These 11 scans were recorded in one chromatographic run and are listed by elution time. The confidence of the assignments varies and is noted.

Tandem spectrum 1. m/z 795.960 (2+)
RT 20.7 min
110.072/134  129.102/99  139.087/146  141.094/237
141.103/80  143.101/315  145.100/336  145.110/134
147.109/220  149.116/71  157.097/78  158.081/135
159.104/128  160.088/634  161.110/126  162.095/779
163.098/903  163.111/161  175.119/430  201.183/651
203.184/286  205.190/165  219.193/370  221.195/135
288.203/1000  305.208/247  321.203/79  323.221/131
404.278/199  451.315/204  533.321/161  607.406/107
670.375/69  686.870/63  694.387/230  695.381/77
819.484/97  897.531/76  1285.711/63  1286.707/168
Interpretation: (itraq8)-VEHTPDGVK(itraq8) isolated at M+1 (confidence 80%)
Ions assigned:
- immonium H, 110.072
- intact tag, 305.208
- b1, 404.278
- y1, 451.315
- b2, 533.321
- y3, 607.406
- b3, 670.375
- y5, 819.484

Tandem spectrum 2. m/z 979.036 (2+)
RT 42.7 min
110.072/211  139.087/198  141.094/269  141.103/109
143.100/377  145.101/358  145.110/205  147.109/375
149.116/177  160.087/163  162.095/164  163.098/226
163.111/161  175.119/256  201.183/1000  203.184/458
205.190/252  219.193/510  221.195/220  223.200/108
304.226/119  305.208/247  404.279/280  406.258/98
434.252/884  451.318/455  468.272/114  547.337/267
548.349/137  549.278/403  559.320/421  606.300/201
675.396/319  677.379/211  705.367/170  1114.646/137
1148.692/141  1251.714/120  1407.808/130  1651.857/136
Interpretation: (itraq8)-EN(deam)GVHSLIIEPVTSR isolated at M+1 (confidence 70%)
Ions assigned:
- immonium H, 110.072
- y1, 175.119
- a1, 406.258
- b1, 434.252
- b2, 549.278
- y5, 559.320
- b3, 606.300
- a4, 677.379
- b4, 705.367
- y10, 1114.646
- y11, 1251.714
- y13, 1407.808

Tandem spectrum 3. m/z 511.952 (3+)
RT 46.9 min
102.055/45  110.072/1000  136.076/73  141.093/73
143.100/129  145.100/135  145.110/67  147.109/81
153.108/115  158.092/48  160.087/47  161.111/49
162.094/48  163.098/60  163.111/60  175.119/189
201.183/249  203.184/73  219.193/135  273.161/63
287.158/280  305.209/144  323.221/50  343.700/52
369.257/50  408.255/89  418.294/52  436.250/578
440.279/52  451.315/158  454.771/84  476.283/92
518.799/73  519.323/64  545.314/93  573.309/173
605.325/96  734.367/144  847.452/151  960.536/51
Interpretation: (itraq8)-MHLLEETTVR isolated at M+1 (confidence 99%)
PTMs: an iTRAQ 8-plex tag on the N-terminus
Calculated monoisotopic mass: 1531.8335 Da
Intensity explained: 59%
Source protein: Tenascin-X (TNXB, P22105)
Organism: Homo sapiens
Ions assigned:
- immonium E, 102.055
- immonium H, 110.072
- y1-NH3, 158.092
- y1, 175.119
- b2^2, 287.158
- b3^2, 343.700
- a1, 408.255
- b1, 436.250
- y4, 476.283
- a2, 545.314
- b2, 573.309
- y5, 605.325
- y6, 734.367
- y7, 847.452
- y8, 960.536

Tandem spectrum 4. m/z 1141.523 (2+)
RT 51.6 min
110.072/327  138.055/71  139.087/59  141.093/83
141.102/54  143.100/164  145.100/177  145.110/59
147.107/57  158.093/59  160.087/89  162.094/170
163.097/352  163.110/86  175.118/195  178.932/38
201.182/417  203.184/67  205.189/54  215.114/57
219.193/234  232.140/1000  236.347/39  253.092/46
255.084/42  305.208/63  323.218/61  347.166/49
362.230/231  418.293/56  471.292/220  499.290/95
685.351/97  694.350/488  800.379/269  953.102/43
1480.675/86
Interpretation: (itraq8)-GHGEDHC(cam)QFVDSFLDGR isolated at M+2 (confidence 99%)
PTMs: an iTRAQ 8-plex tag on the N-terminus and carbamidomethylation on C7
Calculated monoisotopic mass: 2279.0332 Da
Intensity explained: 57%
Source protein: Target of Nesh-SH3 (ABI3BP, Q7Z7G0)
Organism: Homo sapiens
Ions assigned:
- immonium H, 110.072
- y1-NH3, 158.093
- y1, 175.118
- y2-NH3, 215.114
- y2, 232.140
- internal-DH, 253.092
- intact tag, 305.208
- y3, 347.166
- b1, 362.230
- a2, 471.292
- b2, 499.290
- b4, 685.351
- y6, 694.350
- b5, 800.379
- y12, 1480.675

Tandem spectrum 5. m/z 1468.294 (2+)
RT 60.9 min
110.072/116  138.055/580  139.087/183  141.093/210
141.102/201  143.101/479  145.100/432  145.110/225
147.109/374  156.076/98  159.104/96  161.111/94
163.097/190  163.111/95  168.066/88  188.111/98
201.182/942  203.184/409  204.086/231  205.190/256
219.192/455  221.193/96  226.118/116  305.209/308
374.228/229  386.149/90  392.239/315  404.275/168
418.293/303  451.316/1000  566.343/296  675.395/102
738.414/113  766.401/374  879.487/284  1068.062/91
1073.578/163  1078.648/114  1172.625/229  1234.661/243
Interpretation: (itraq8)-SITC(cam)IHGVWTQLPQC(cam)VAIDK(itraq8) isolated at M+1 (confidence 90%)
PTMs: an iTRAQ 8-plex tag on the N-terminus, carbamidomethylation on C4, carbamidomethylation on C15 and an iTRAQ 8-plex tag on K20
Calculated monoisotopic mass: 2933.5717 Da
Intensity explained: 34%
Source protein: Complement factor H (CFH, P08603)
Organism: Homo sapiens
Ions assigned:
- immonium H, 110.072
- intact tag, 305.209
- internal-PQC(cam), 386.149
- b1, 392.239
- y1, 451.316
- y2, 566.343
- y10^2, 738.414
- b4, 766.401
- b5, 879.487
- b7, 1073.578
- b8, 1172.625
- y8, 1234.661

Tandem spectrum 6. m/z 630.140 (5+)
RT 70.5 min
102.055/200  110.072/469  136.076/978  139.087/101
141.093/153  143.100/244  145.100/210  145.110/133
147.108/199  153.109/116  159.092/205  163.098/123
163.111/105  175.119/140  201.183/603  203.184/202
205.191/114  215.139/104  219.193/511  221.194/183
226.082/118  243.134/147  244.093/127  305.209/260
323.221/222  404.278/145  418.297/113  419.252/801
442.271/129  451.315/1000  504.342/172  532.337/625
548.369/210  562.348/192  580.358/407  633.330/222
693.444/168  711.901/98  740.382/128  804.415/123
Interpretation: (itraq8)-NIPTVNENLENYYLEVNQLEK(itraq8) isolated at M+2 (confidence 75%)
Ions assigned:
- immonium E, 102.055
- immonium Y, 136.076
- internal-LE-CO, 215.139
- internal-NE-H2O, 226.082
- internal-LE, 243.134
- internal-NE, 244.093
- intact tag, 305.209
- b1, 419.252
- y1, 451.315
- a2, 504.342
- b2, 532.337
- y2-H2O, 562.348
- y2, 580.358
- y3, 693.444

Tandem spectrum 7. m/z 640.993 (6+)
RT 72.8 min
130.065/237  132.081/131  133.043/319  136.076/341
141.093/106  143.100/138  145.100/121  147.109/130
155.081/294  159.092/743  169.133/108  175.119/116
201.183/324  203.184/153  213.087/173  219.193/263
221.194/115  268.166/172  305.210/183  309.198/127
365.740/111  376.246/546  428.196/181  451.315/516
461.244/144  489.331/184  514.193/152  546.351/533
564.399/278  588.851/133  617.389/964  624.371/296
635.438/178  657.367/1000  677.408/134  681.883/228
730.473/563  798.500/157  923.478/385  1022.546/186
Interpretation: (itraq8)-ALGALVDSC(cam)APGLC(cam)PDWDSWDASK(itraq8)PVTNAR isolated at M+3 (confidence 90%)
PTMs: an iTRAQ 8-plex tag on the N-terminus, carbamidomethylation on C9, carbamidomethylation on C14 and an iTRAQ 8-plex tag on K24
Calculated monoisotopic mass: 3836.9076 Da
Intensity explained: 62%
Source protein: Filamin-A (FLNA, P21333)
Organism: Homo sapiens
Ions assigned:
- immonium C(cam), 133.043
- internal-PG, 155.081
- immonium W, 159.092
- y1, 175.119
- internal-PD, 213.087
- internal-PGL, 268.166
- intact tag, 305.210
- b1, 376.246
- internal-PGLC(cam), 428.196
- y4, 461.244
- b2, 489.331
- internal-PDWD, 514.193
- b3, 546.351
- y8^2, 588.851
- b4, 617.389
- y9^2, 624.371
- y6, 657.367
- y10^2, 681.883
- b5, 730.473

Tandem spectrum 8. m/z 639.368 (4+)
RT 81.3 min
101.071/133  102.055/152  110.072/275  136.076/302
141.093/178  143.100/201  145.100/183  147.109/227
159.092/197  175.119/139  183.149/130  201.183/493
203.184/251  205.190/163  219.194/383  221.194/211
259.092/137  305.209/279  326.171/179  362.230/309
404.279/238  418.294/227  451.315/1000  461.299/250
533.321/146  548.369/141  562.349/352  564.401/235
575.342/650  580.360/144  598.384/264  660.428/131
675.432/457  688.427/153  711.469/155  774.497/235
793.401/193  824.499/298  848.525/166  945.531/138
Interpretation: (itraq8)-GVNLQEFLN(deam)VTSVHLFK(itraq8) (confidence 45%); else (itraq8)-GVNLQEFLNVTSVHLFK(itraq8) isolated at M+1 (confidence 45%)
Source protein: Coagulation factor XIII A chain (F13A1, P00488)
Organism: Homo sapiens
Ions assigned (first sequence):
- immonium Q, 101.071
- immonium E, 102.055
- immonium H, 110.072
- intact tag, 305.209
- b1, 362.230
- y1, 451.315
- b2, 461.299
- b3, 575.342
- y2, 598.384
- a4, 660.428
- b4, 688.427
- y3, 711.469
- y4, 848.525
- b6, 945.531

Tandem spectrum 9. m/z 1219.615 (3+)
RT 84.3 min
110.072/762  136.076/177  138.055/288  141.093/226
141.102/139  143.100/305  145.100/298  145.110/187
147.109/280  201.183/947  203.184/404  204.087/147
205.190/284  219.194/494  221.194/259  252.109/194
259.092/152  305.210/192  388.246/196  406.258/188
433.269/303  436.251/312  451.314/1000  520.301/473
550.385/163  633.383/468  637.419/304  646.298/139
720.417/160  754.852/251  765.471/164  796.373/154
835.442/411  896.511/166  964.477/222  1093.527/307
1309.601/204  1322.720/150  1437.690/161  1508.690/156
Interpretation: (itraq8)-TNISDEESEQATEMLVHNAQNLMQSVK(itraq8) isolated at M+2 (confidence 95%)
PTMs: an iTRAQ 8-plex tag on the N-terminus and an iTRAQ 8-plex tag on K27
Calculated monoisotopic mass: 3653.8126 Da
Intensity explained: 50%
Source protein: Vinculin (VCL, P18206)
Organism: Homo sapiens
Ions assigned:
- immonium H, 110.072
- internal-HN, 252.109
- internal-EE, 259.092
- intact tag, 305.210
- b1, 406.258
- y1, 451.314
- b2, 520.301
- y2, 550.385
- b3, 633.383
- y3, 637.419
- b4, 720.417
- y4, 765.471
- b5, 835.442
- y5, 896.511
- b6, 964.477
- b7, 1093.527
- b9, 1309.601
- y9, 1322.720
- b11, 1508.690

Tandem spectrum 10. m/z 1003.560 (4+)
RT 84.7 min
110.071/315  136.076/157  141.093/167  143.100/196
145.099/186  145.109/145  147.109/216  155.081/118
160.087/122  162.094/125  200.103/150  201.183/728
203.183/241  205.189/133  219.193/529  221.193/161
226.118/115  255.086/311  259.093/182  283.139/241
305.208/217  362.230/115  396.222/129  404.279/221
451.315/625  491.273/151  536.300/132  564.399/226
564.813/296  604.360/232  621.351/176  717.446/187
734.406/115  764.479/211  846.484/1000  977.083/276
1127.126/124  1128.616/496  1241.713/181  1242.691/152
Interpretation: (itraq8)-GLELEPGAGLFVAQAGGADPDK(itraq8)FQGVIAELK(itraq8) isolated at M+1 (confidence 80%); else (itraq8)-GLELEPGAGLFVAQ(deam)AGGADPDK(itraq8)FQGVIAELK(itraq8) (confidence 10%)
Source protein: Collagen alpha-1(XVIII) chain (COL18A1, P39060)
Organism: Homo sapiens
Ions assigned (first sequence):
- internal-PGA, 226.118
- internal-PGAG, 283.139
- b1, 362.230
- internal-PGAGL, 396.222
- y1, 451.315
- y2, 564.399
- b3, 604.360
- b4, 717.446
- y4, 764.479
- b5, 846.484
- y12^2, 977.083
- y16^2, 1127.126
- b9, 1128.616
- b10, 1241.713

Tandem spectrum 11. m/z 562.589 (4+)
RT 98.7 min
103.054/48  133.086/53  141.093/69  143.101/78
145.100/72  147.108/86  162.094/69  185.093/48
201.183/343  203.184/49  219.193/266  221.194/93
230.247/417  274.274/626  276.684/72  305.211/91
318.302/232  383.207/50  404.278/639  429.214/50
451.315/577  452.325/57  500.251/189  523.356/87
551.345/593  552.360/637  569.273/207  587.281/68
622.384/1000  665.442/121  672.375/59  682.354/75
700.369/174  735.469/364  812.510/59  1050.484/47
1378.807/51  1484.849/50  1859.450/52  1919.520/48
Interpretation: (itraq8)-VFAIPPSFASIFLTK(itraq8) isolated at M+1 (confidence 99%)
PTMs: an iTRAQ 8-plex tag on the N-terminus and an iTRAQ 8-plex tag on K15
Calculated monoisotopic mass: 2245.3336 Da
Intensity explained: 54%
Ions assigned:
- y2^2, 276.684
- intact tag, 305.211
- b1, 404.278
- y1, 451.315
- a2, 523.356
- b2, 551.345
- y2, 552.360
- internal-PPSFAS, 587.281
- b3, 622.384
- y3, 665.442
- b4, 735.469
- y4, 812.510

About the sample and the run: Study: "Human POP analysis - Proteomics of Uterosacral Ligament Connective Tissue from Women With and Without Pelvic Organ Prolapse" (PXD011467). Sample organism: Homo sapiens. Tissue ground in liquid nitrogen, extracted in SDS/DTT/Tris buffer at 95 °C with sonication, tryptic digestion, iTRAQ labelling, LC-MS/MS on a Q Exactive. The sample: material: uterosacral ligament connective tissue. Proteolytic enzyme: trypsin. The instrument used was Q Exactive.